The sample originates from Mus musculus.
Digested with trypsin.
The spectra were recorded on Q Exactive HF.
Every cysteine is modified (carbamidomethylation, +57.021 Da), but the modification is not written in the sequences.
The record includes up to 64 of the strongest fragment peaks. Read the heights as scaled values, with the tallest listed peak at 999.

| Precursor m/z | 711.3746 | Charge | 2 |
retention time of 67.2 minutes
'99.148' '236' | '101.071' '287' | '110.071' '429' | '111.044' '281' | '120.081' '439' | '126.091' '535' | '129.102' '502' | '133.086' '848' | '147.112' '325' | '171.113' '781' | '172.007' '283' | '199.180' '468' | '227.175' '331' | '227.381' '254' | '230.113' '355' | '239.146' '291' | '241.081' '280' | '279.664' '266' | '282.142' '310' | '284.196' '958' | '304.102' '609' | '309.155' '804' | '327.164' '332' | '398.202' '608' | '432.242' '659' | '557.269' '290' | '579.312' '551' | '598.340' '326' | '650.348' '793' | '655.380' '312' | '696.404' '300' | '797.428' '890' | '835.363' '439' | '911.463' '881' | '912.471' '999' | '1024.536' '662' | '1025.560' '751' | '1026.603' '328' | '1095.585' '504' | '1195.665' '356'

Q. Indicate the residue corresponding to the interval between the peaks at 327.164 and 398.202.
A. The gap comes to 71.038. The residue that fits is alanine (A), residue mass 71.037.

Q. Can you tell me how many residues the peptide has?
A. 12 residues.

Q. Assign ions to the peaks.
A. {"147.11": "y1", "432.24": "y3", "579.31": "y4", "650.35": "y5", "797.43": "y6", "911.46": "y7", "1024.54": "y8", "1095.59": "y9", "327.16": "b3", "398.20": "b4", "129.10": "y1-H2O", "309.16": "b3-H2O", "171.11": "a2", "230.11": "int(TQ)", "101.07": "immonium Q", "120.08": "immonium F", "126.09": "immonium K(ac)-NH3", "912.47": "y7 13C"}

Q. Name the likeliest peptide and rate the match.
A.
  PTQALNFAFK[+42.0106]DK, 0.99

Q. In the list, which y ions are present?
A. y1, y3, y4, y5, y6, y7, y8 and y9.

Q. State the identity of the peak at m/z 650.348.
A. The ion observed at m/z 650.348 is y5. It represents the last 5 residues (AFKDK), charge 1+.